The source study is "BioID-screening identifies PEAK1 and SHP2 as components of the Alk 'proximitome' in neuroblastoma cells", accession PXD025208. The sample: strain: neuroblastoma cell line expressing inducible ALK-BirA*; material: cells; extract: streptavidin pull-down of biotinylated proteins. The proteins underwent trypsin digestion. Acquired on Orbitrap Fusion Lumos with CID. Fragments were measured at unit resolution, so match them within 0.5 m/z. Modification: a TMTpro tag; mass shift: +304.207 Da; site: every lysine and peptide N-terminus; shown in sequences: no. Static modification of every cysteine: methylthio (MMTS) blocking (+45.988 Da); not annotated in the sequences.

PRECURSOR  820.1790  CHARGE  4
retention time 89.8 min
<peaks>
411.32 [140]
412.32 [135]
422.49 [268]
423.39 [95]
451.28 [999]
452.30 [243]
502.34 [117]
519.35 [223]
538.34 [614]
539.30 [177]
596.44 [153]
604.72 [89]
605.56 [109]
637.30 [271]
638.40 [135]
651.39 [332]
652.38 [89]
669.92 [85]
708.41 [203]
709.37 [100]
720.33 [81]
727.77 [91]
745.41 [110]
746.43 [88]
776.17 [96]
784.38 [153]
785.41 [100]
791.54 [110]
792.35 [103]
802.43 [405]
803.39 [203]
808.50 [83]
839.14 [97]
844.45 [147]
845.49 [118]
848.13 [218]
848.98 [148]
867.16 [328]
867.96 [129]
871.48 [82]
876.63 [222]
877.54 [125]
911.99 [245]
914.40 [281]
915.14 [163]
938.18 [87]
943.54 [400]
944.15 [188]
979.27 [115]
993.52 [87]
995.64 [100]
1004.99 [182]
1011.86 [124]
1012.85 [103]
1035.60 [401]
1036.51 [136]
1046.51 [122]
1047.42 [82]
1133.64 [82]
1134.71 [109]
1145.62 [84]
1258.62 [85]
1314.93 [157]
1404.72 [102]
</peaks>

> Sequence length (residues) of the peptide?
Residues: 23.

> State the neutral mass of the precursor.
3276.687 Da. Working: subtract the proton mass 1.00728 from the m/z, then multiply by 4.

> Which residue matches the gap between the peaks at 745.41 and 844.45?
Peak-to-peak difference 99.04; matches valine (V), residue mass 99.07.

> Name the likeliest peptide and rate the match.
TLPEVCSEQDELDFLMEALIISK
Confidence: 99%

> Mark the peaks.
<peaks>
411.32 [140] ?
412.32 [135] ?
422.49 [268] ?
423.39 [95] ?
451.28 [999] y1
452.30 [243] y1 M+1
502.34 [117] ?
519.35 [223] b2
538.34 [614] y2
539.30 [177] y2 M+1
596.44 [153] ?
604.72 [89] ?
605.56 [109] ?
637.30 [271] ?
638.40 [135] ?
651.39 [332] y3
652.38 [89] y3 M+1
669.92 [85] ?
708.41 [203] ?
709.37 [100] ?
720.33 [81] ?
727.77 [91] ?
745.41 [110] b4
746.43 [88] ?
776.17 [96] ?
784.38 [153] ?
785.41 [100] ?
791.54 [110] b11^2
792.35 [103] ?
802.43 [405] ?
803.39 [203] ?
808.50 [83] ?
839.14 [97] ?
844.45 [147] b5
845.49 [118] ?
848.13 [218] b12^2
848.98 [148] ?
867.16 [328] ?
867.96 [129] ?
871.48 [82] ?
876.63 [222] ?
877.54 [125] ?
911.99 [245] ?
914.40 [281] ?
915.14 [163] ?
938.18 [87] ?
943.54 [400] ?
944.15 [188] ?
979.27 [115] b14^2
993.52 [87] b6
995.64 [100] ?
1004.99 [182] ?
1011.86 [124] ?
1012.85 [103] ?
1035.60 [401] ?
1036.51 [136] ?
1046.51 [122] ?
1047.42 [82] ?
1133.64 [82] ?
1134.71 [109] ?
1145.62 [84] ?
1258.62 [85] ?
1314.93 [157] ?
1404.72 [102] ?
</peaks>

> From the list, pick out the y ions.
y1, y2 and y3.

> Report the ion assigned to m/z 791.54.
That's b11^2 at m/z 791.54, in other words the first 11 residues (TLPEVCSEQDE), charge 2+.